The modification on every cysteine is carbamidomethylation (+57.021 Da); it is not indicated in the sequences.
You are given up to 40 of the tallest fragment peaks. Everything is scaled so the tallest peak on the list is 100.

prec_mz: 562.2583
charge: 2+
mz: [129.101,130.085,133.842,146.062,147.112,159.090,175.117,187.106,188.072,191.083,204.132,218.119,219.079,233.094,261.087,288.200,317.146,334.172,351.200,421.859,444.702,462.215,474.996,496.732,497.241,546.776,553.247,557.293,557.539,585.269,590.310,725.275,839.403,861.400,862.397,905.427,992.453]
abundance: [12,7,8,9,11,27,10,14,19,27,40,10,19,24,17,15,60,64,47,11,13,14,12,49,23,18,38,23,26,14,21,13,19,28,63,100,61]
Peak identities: y1 at 147.11, y2 at 204.13, y4 at 462.22, y5 at 590.31, y7 at 905.43, y8 at 992.45, y8^2+ at 496.73, b2 at 219.08, y1-H2O at 129.10, y1-NH3 at 130.09, y2-NH3 at 187.11, y7-NH3^2+ at 444.70, a2 at 191.08, precursor-H2O^2+ at 553.25, Imm-W at 159.09
Putative peptide: MSWEKEEGK
ID confidence: 99%
Modified residues: none
Formula: C48H74N12O17S
Calculated monoisotopic mass: 1122.5016 Da
Error: +0.4 ppm
Observed mass: 1122.502 Da
Residues the ladder does not order: W3-E4

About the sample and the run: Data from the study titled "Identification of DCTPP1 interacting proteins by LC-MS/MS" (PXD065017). Derived from Homo sapiens. Experimental condition: strain: HTR-8/SVneo; material: cell lysate; treatment: anti-HA immunoprecipitation; extract: anti-HA immunoprecipitate, in-gel tryptic digest. The peptides come from proteins digested with trypsin. The spectra were recorded on Orbitrap Eclipse. Processing: isotope clusters collapsed and converted to charge 1; other peaks left as measured.